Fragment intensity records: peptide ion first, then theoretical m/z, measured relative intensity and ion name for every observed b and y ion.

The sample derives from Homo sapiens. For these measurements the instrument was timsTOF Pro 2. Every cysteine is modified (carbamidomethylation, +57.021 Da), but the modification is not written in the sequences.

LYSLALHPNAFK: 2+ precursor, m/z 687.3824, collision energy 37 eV
277.155,186 = b2
294.181,220 = y2
364.187,610 = b3
365.218,110 = y3
479.261,559 = y4
548.308,415 = b5
576.314,999 = y5
713.373,398 = y6
798.451,186 = b7
826.457,85 = y7
897.494,178 = y8
1080.584,93 = b10
1097.610,364 = y10

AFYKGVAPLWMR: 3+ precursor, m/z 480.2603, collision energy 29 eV
306.159,401 = y2
351.691,335 = y5^2+
492.239,999 = y3
510.271,197 = b4
529.302,255 = y9^2+
567.293,525 = b5
567.311,182 = b10^2+
605.323,394 = y4
666.361,80 = b6
702.376,379 = y5
737.398,219 = b7
773.413,95 = y6
929.503,73 = y8

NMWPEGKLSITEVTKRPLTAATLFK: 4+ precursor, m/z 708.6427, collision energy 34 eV
432.170,657 = b3
508.313,999 = y4
650.387,520 = y6
787.967,150 = y14^2+
838.491,575 = y15^2+
895.033,315 = y16^2+
938.549,684 = y17^2+
995.091,848 = y18^2+
1087.649,356 = y20^2+
1152.170,356 = y21^2+

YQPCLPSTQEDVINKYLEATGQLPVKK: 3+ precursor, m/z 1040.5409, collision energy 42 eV
292.129,999 = b2
389.182,202 = b3
471.329,350 = y4
549.213,289 = b4
662.297,298 = b5
769.493,114 = y7
941.578,96 = y9
968.959,140 = b16^2+
1023.068,464 = y18^2+
1087.097,394 = y19^2+
1137.621,280 = y20^2+
1181.137,193 = y21^2+
1229.663,289 = y22^2+
1286.205,377 = y23^2+
1366.220,184 = y24^2+
1414.747,526 = y25^2+
1418.626,175 = b12

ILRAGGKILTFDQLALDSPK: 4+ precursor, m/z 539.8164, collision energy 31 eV
244.166,500 = y2
446.225,739 = y4
559.309,959 = y5
630.346,280 = y6
643.385,999 = b12^2+
696.452,460 = b7
809.536,679 = b8
922.620,200 = b9
1285.763,220 = b12

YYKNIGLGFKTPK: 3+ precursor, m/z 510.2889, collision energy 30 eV
244.166,87 = y2
327.134,999 = b2
339.203,321 = y6^2+
345.213,401 = y3
424.255,190 = y8^2+
455.229,306 = b3
537.819,649 = y10^2+
569.272,642 = b4
601.866,306 = y11^2+
620.377,357 = y5
677.398,284 = y6
682.356,102 = b5
683.398,350 = y12^2+
739.377,438 = b6
790.482,277 = y7
847.504,87 = y8
852.461,95 = b7
960.588,168 = y9
1074.631,73 = y10

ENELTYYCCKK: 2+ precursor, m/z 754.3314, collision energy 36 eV
244.093,305 = b2
275.208,985 = y2
373.135,930 = b3
435.238,680 = y3
486.219,805 = b4
587.267,694 = b5
595.269,999 = y4
758.332,638 = y5
921.396,527 = y6
1022.443,902 = y7
1135.527,624 = y8
1264.570,153 = y9

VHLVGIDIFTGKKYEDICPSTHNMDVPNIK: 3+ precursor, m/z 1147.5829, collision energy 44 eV
449.287,549 = b4
471.293,549 = y4
570.361,416 = y5
619.393,383 = b6
676.835,966 = y12^2+
734.420,166 = b7
1016.959,483 = y17^2+
1045.043,500 = b18^2+
1081.006,699 = y18^2+
1168.578,400 = y10
1173.564,183 = y20^2+
1224.088,166 = y21^2+
1436.194,166 = b25^2+
1485.728,999 = b26^2+
1496.731,500 = y26^2+
1546.265,433 = y27^2+

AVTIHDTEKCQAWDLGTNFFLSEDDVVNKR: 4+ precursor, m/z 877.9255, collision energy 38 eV
272.160,562 = b3
423.227,412 = y7^2+
498.261,337 = b9^2+
522.303,300 = b5
637.330,262 = b6
661.341,150 = y11^2+
677.825,999 = b12^2+
845.448,137 = y7
870.931,562 = y15^2+
884.920,462 = b15^2+
963.954,300 = b17^2+
974.490,150 = y8
984.987,787 = y17^2+
1020.976,325 = b18^2+
1061.522,125 = y9
1078.026,537 = y18^2+
1113.545,524 = y19^2+
1174.606,774 = y10
1224.586,462 = b21^2+

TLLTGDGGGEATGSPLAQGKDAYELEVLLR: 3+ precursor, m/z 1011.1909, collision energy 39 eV
288.203,536 = y2
328.223,796 = b3
429.271,550 = b4
486.292,174 = b5
601.319,999 = b6
629.398,362 = y5
742.482,391 = y6
802.936,304 = y14^2+
871.525,594 = y7
908.004,362 = y16^2+
951.520,811 = y17^2+
980.031,782 = y18^2+
999.492,984 = b22^2+
1030.555,753 = y19^2+
1034.588,652 = y8
1066.073,478 = y20^2+
1073.511,174 = b12
1130.595,796 = y21^2+
1159.105,159 = y22^2+
1187.616,362 = y23^2+
1216.127,782 = y24^2+
1217.564,188 = b14
1220.652,174 = y10
1273.640,145 = y25^2+
1302.151,984 = y26^2+
1316.143,376 = b27^2+
1352.675,304 = y27^2+
1372.685,188 = b28^2+
1405.769,449 = y12
1409.217,159 = y28^2+

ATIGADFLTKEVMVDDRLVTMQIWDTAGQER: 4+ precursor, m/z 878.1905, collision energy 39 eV
432.220,394 = y3
489.242,999 = y4
560.279,279 = y5
602.291,394 = y10^2+
661.326,413 = y6
776.353,384 = y7
962.433,586 = y8
1038.046,653 = b19^2+
1075.517,298 = y9
1154.090,538 = b21^2+
1218.119,230 = b22^2+
1274.661,125 = b23^2+